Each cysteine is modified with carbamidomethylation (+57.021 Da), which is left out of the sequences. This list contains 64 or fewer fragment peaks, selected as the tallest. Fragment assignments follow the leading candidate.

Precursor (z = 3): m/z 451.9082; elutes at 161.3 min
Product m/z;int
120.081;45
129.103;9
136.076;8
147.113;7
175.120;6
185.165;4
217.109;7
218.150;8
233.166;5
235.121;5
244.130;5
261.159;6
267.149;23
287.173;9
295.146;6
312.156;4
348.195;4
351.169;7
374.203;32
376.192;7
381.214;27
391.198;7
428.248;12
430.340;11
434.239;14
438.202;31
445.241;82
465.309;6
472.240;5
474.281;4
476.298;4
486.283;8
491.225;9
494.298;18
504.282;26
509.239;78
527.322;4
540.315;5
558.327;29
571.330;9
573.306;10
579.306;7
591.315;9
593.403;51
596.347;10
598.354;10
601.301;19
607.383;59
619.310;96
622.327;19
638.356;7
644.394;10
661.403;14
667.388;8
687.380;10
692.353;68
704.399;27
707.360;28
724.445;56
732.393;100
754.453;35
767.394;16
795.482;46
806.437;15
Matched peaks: 147.113 (y1 +K) | 351.169 (y3 +GM(ox)) | 438.202 (y4 +S) | 509.239 (y5 +A) | 622.327 (y6 +I) | 244.130 (b2 +KD) | 391.198 (b3 +F) | 504.282 (b4 +L) | 619.310 (b5 +D) | 732.393 (b6 +I) | 129.103 (y1-H2O) | 287.173 (y3-CH4SO) | 374.203 (y4-CH4SO) | 445.241 (y5-CH4SO) | 491.225 (y5-H2O) | 558.327 (y6-CH4SO) | 601.301 (b5-H2O) | 591.315 (a5) | 704.399 (a6) | 120.081 (imm. F)
Candidate: KDFLDIIASGM(ox)K
Estimated confidence: very high
Close rivals: none
Molecular formula: C60H100N14O19S | Calculated mass: 1352.7010 Da | Explained intensity: 49% | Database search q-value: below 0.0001 | Organism: Toxoplasma gondii | Observed mass: 1352.703 Da

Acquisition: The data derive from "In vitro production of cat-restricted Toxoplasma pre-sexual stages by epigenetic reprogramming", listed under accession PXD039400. Species in the dataset: Homo sapiens and Toxoplasma gondii RH. The study tests whether the transcription factors AP2XII-1 and AP2XI-2 repress merozoite genes in Toxoplasma tachyzoites. Human fibroblasts were infected with an RH strain in which both factors carry auxin-inducible degrons. The cells were treated with indole-3-acetic acid for 24, 32 or 48 h or mock-treated, and whole-proteome changes were measured in three biological replicates per condition. Experimental condition: strain: RH AP2XII-1 mAID / AP2XI-2 mAID; material: infected human foreskin fibroblast cells; genotype: AP2XII-1 and AP2XI-2 conditional double knockdown (auxin-inducible degron); treatment: indole-3-acetic acid (AP2 depletion); time: 48 h; medium: DMEM with 10% fetal bovine serum. The digesting enzyme was trypsin. Acquired on Q Exactive HF.